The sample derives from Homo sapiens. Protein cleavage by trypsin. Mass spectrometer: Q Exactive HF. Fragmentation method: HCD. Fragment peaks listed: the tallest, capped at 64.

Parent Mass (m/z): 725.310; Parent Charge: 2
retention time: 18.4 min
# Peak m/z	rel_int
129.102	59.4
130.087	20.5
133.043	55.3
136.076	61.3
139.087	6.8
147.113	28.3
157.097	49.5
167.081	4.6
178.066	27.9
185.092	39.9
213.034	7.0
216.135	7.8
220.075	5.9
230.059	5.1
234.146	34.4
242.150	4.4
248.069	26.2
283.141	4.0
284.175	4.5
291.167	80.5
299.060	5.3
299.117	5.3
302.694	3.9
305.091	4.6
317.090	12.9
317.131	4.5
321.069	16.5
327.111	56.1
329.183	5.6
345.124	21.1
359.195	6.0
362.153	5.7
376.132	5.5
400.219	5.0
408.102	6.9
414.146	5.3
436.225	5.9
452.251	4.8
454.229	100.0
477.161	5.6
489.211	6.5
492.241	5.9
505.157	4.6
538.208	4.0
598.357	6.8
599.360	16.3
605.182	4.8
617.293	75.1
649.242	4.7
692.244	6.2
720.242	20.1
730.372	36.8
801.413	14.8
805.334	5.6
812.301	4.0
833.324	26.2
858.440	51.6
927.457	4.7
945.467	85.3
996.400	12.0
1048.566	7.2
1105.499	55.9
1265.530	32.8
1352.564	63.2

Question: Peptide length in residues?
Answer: The peptide is 13 residues long.

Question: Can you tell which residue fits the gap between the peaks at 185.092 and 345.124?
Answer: The gap is 160.032, which matches cysteine (C) with carbamidomethylation, residue mass 160.031.

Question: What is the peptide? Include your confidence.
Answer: PSC[Carbamidomethyl]C[Carbamidomethyl]SGALYYGSK
Posterior probability: 99%
Other candidates: none

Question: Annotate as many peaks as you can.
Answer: y(1)-H2O+ (129.102) | y(1)-NH3+ (130.087) | immonium C(cam) (133.043) | immonium Y (136.076) | y(1)+ (147.113) | a(2)+ (157.097) | b(2)-H2O+ (167.081) | b(2)+ (185.092) | y(2)-H2O+ (216.135) | internal SC[Carbamidomethyl]-CO (220.075) | internal SC[Carbamidomethyl]-H2O (230.059) | y(2)+ (234.146) | internal GAL (242.150) | internal SC[Carbamidomethyl] (248.069) | y(3)+ (291.167) | internal C[Carbamidomethyl]SG (305.091) | a(3)+ (317.131) | internal C[Carbamidomethyl]C[Carbamidomethyl] (321.069) | b(3)-H2O+ (327.111) | internal SGAL (329.183) | b(3)+ (345.124) | internal C[Carbamidomethyl]SGA (376.132) | internal SC[Carbamidomethyl]C[Carbamidomethyl] (408.102) | y(4)-H2O+ (436.225) | y(4)+ (454.229) | a(4)+ (477.161) | b(4)+ (505.157) | y(5)+ (617.293) | b(7)+ (720.242) | y(6)+ (730.372) | y(7)+ (801.413) | a(8)+ (805.334) | b(8)+ (833.324) | y(8)+ (858.440) | y(9)-H2O+ (927.457) | y(9)+ (945.467) | b(9)+ (996.400) | y(10)+ (1105.499) | y(11)+ (1265.530) | y(12)+ (1352.564)